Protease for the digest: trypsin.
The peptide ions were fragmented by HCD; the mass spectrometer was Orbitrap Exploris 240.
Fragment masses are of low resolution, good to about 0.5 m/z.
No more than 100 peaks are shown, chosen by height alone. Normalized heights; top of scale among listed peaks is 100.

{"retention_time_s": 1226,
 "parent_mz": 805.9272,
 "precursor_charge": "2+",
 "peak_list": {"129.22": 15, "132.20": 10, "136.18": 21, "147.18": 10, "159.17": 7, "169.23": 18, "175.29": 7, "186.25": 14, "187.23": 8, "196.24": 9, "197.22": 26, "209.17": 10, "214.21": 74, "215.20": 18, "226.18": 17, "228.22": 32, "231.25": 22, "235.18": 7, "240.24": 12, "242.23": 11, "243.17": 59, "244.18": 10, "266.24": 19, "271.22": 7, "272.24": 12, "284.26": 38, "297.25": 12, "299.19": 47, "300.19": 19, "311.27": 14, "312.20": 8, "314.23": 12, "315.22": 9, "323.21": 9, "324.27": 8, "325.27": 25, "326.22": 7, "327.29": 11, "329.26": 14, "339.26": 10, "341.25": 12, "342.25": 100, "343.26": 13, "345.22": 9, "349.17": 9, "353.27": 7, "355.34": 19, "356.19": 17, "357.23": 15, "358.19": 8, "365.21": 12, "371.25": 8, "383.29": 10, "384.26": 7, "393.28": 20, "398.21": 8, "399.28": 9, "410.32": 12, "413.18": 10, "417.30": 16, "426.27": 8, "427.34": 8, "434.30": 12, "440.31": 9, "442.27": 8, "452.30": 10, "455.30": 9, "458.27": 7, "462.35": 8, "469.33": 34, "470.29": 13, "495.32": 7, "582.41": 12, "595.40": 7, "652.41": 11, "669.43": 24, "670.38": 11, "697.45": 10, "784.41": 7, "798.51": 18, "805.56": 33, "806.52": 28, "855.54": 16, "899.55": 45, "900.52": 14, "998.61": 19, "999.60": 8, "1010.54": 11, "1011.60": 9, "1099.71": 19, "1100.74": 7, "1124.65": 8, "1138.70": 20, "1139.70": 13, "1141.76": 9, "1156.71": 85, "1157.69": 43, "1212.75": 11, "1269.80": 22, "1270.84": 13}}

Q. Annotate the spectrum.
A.
- 129.22: y1-H2O
- 147.18: y1
- 186.25: a2
- 196.24: b2-H2O
- 197.22: b2-NH3
- 214.21: b2
- 266.24: y2-H2O
- 284.26: y2
- 314.23: a3
- 325.27: b3-NH3
- 342.25: b3
- 355.34: y3
- 427.34: a4
- 452.30: y4-NH3
- 455.30: b4
- 469.33: y4
- 470.29: y4 iso1
- 495.32: b5-NH3
- 582.41: y5
- 595.40: b6-H2O
- 652.41: y6-NH3
- 669.43: y6
- 670.38: y6 iso1
- 798.51: y7
- 899.55: y8
- 900.52: y8 iso1
- 998.61: y9
- 999.60: y9 iso1
- 1099.71: y10
- 1100.74: y10 iso1
- 1124.65: b11-H2O
- 1138.70: y11-H2O
- 1156.71: y11
- 1157.69: y11 iso1
- 1269.80: y12
- 1270.84: y12 iso1

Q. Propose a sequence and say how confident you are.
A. VNQIGTVTESINAHK 0.99

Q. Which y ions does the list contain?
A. y1, y2, y3, y4, y5, y6, y7, y8, y9, y10, y11 and y12.